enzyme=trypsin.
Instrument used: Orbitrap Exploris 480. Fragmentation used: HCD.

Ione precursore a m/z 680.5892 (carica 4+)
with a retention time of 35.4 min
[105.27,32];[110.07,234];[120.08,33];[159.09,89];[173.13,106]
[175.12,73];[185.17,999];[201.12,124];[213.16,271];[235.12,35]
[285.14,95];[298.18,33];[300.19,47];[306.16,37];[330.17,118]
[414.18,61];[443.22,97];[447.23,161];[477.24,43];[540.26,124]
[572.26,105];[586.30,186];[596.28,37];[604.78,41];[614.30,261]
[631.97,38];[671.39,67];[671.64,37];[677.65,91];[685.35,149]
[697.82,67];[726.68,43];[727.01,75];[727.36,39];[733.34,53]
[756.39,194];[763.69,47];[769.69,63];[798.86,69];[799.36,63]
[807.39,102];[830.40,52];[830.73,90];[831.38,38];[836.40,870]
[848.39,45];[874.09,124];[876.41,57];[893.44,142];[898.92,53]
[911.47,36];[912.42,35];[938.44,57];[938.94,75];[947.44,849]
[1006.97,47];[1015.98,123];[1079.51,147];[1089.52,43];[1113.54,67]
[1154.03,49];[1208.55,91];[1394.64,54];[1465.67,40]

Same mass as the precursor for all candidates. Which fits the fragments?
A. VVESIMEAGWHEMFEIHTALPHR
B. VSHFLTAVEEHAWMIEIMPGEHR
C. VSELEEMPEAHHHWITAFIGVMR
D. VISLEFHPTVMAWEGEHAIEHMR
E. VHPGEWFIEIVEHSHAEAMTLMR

D: VISLEFHPTVMAWEGEHAIEHMR.

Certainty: 99%
Interpreted peaks: Imm-H 110.07, Imm-F 120.08, Imm-W 159.09, internal IS-CO 173.13, y1 175.12, a2 185.17, internal IS 201.12, b2 213.16, internal HP 235.12, internal FH 285.14, internal PTV 298.18, b3 300.19, y2 306.16, internal SLE 330.17, internal EFH 414.18, y3 443.22, y7 2+ 447.23, internal SLEF 477.24, y9 2+ 540.26, y4 572.26, y10 2+ 604.78, y16 3+ 631.97, y17 3+ 677.65, y5 685.35, y11 2+ 697.82, y18 3+ 726.68, y18 3+ isotope 727.01, y12 2+ 733.34, y6 756.39, y19 3+ 769.69, y13 2+ 798.86, y20 3+ 807.39, y21 3+ 836.40, y14 2+ 848.39, y22 3+ 874.09, y7-NH3 876.41, y7 893.44, y15 2+ 898.92, y16-H2O 2+ 938.44, y16-NH3 2+ 938.94, y16 2+ 947.44, y17-H2O 2+ 1006.97, y17 2+ 1015.98, y9 1079.51, y18 2+ 1089.52, y19 2+ 1154.03, y10 1208.55, y11 1394.64, y12 1465.67